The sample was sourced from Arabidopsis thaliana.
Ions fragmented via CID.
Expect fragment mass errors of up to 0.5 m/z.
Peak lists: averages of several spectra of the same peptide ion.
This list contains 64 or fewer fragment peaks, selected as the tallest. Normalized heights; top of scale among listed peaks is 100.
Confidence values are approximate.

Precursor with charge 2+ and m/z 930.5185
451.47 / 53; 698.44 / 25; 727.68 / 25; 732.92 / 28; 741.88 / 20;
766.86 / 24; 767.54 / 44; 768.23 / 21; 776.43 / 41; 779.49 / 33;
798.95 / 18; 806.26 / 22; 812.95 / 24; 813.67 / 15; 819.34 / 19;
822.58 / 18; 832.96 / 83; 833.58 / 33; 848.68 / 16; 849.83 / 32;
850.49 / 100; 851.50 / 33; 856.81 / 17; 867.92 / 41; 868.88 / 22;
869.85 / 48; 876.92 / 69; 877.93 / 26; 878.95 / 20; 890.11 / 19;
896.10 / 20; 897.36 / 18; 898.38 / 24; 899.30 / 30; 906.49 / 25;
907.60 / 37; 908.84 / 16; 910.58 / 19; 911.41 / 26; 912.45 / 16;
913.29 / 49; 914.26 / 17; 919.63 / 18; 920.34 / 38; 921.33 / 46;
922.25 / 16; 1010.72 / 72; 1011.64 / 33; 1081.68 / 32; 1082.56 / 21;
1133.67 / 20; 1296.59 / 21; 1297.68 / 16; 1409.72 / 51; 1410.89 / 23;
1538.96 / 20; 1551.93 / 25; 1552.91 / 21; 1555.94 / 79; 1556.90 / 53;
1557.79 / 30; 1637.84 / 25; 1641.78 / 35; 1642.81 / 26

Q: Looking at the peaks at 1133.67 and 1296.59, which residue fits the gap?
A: Taking the difference yields 162.92, in agreement with tyrosine (Y), residue mass 163.06.

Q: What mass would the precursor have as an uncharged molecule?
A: Computed: 1859.022 Da. Method: (m/z − 1.00728) × 2.

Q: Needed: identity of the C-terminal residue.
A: The residue is lysine (K).

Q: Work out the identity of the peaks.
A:
y1+: 451.47
y3+: 727.68
y5+: 1010.72
y6+: 1081.68
b4+: 779.49
b5+: 850.49
b7+: 1133.67
b8+: 1296.59
b9+: 1409.72
parent-H2O++: 921.33
b5+ isotope: 851.50
y5+ isotope: 1011.64
y6+ isotope: 1082.56
b8+ isotope: 1297.68
b9+ isotope: 1410.89

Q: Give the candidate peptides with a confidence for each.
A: [iTRAQ8plex]-TNC[Carbamidomethyl]VAPWYIK[iTRAQ8plex] - 99%

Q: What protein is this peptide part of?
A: Tropinone reductase homolog At5g06060 (At5g06060, Q9LHT0), residues 186 to 195.